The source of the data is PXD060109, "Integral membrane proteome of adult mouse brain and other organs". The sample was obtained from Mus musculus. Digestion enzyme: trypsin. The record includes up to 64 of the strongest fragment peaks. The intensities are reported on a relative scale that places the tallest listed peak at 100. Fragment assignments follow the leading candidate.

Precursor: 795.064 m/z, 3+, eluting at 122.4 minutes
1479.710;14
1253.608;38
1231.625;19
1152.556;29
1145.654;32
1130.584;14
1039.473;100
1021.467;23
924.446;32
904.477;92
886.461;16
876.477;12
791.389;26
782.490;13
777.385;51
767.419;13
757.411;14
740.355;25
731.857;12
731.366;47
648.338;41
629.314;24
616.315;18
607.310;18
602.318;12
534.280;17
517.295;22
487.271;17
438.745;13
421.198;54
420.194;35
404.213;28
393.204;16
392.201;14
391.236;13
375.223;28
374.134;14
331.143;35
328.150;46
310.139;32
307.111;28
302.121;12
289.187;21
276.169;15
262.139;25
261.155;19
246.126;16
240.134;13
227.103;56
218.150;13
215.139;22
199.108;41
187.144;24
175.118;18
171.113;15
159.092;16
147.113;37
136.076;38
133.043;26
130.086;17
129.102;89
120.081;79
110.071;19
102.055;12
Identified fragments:
* 102.055 = imm E
* 120.081 = imm F
* 129.102 = y1-H2O
* 130.086 = y1-NH3
* 147.113 = y1
* 187.144 = TI-CO internal
* 199.108 = PE-CO internal
* 215.139 = TI internal
* 218.150 = y2
* 227.103 = PE internal
* 276.169 = b2
* 289.187 = y3
* 310.139 = PET-H2O internal
* 328.150 = PET internal
* 404.213 = y4
* 517.295 = y5
* 607.310 = b10-H2O^2+
* 616.315 = b10^2+
* 648.338 = y6
* 740.355 = y13^2+
* 777.385 = y7
* 791.389 = b6
* 876.477 = a7
* 886.461 = b7-H2O
* 904.477 = b7
* 924.446 = y8
* 1021.467 = y9-H2O
* 1039.473 = y9
* 1130.584 = b9
* 1152.556 = y10
* 1231.625 = b10
* 1253.608 = y11
* 1479.710 = y13
Candidates, best first:
1) FKKEEEIPETIS(+27.99)FEMLDAAK: 90%
Backbone bonds with an ion: 14 of 19
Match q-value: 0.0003